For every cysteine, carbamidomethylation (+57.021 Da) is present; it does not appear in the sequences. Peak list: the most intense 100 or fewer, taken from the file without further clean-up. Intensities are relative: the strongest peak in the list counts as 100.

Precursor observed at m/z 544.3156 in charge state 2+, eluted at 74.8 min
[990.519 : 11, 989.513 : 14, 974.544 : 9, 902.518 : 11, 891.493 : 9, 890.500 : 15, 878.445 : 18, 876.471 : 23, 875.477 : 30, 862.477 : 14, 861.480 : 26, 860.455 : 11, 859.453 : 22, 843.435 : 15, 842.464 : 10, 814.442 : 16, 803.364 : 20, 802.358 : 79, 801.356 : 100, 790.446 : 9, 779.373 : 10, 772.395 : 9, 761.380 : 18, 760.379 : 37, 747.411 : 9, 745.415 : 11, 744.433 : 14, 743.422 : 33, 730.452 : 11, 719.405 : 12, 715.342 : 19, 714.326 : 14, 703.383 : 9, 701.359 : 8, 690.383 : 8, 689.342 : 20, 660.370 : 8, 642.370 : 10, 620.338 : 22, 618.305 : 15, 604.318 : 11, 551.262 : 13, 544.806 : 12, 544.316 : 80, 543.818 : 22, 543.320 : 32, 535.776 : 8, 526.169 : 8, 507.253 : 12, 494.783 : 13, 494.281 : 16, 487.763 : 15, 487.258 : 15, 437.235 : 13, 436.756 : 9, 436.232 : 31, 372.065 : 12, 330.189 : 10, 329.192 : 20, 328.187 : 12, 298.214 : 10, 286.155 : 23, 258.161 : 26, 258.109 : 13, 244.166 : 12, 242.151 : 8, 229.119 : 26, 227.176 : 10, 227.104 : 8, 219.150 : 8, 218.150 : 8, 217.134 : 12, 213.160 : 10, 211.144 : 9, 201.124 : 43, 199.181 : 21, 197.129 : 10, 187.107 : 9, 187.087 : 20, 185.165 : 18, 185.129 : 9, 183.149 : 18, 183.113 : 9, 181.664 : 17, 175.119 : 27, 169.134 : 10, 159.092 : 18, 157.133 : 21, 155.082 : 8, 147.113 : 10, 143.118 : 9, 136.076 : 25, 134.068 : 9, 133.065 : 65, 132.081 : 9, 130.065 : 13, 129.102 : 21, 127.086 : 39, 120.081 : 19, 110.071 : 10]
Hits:
* IVATVAATWR (probable)
* VPFTVPVEAK at M+1 (outside chance)
More than one peptide fits the precursor and some of the fragments.
Modified residues: none | Calculated monoisotopic mass: 1086.6186 Da | Matched intensity: 12% | Backbone bonds with an ion: 5 of 9 | Protein: Hydroxymethylpyrimidine/phosphomethylpyrimidine kinase (thiD, P9WG77) | Protein's organism: Mycobacterium tuberculosis | Measured neutral mass: 1086.617 Da
Labelled peaks (best match):
- 159.092: immonium W
- 175.119: y1+
- 185.165: a2+
- 213.160: b2+
- 544.316: prec++
- 604.318: y5+
- 703.383: y6+
- 875.477: y8+
- 974.544: y9+
Another precursor seems to contribute: LLAAVLSSASR (2+), giving b2+ 227.176, b3+ 298.214, y5+ 507.253, y6+ 620.338, y7+ 719.405, y8+ 790.446, y9+ 861.480

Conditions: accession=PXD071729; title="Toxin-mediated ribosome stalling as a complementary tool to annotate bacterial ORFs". Derived from Mycobacterium tuberculosis H37Rv. The proteins underwent trypsin digestion. The measurements were made on Orbitrap Eclipse.